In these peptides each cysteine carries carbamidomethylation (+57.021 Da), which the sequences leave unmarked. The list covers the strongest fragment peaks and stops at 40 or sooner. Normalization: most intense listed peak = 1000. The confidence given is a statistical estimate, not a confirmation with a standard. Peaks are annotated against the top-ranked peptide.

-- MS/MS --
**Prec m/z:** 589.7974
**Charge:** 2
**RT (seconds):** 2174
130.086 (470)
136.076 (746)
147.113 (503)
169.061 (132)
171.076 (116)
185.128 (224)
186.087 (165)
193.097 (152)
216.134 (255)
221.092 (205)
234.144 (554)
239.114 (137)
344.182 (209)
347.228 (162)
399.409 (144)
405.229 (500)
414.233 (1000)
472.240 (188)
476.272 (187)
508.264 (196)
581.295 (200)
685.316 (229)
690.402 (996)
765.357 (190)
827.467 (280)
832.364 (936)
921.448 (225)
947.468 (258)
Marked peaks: y7++ 414.233; y6 690.402; b7 832.364; imm(Y) 136.076; y2 234.144; y1 147.113; y7-H2O++ 405.229; y1-NH3 130.086; y7 827.467; y2-H2O 216.134; b6-H2O 685.316; int(TLE) 344.182; b2 221.092; y9++ 508.264; y4 476.272; y3 347.228; a2 193.097; int(HT) 239.114
Proposed sequence: YGMHTLEISK
Probability correct: 0.99
PTMs: none; Chemical formula: C52H83N13O16S; Calculated mass: 1177.5801 Da; Error: +0.1 ppm; Cleavages seen: 8 of 9; Source protein: Myomesin-1 (Myom1, Q62234); Taxon: Mus musculus; Observed mass: 1177.580 Da; Order not shown by the fragments: T5-L6

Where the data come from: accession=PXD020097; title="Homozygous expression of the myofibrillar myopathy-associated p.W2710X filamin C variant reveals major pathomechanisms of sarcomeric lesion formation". Sampled organism(s): Mus musculus. Experimental condition: material: soleus muscle fiber sarcoplasm, laser-microdissected; extract: tryptic digest. Proteolysis was carried out with trypsin. Acquisition was done on Q Exactive.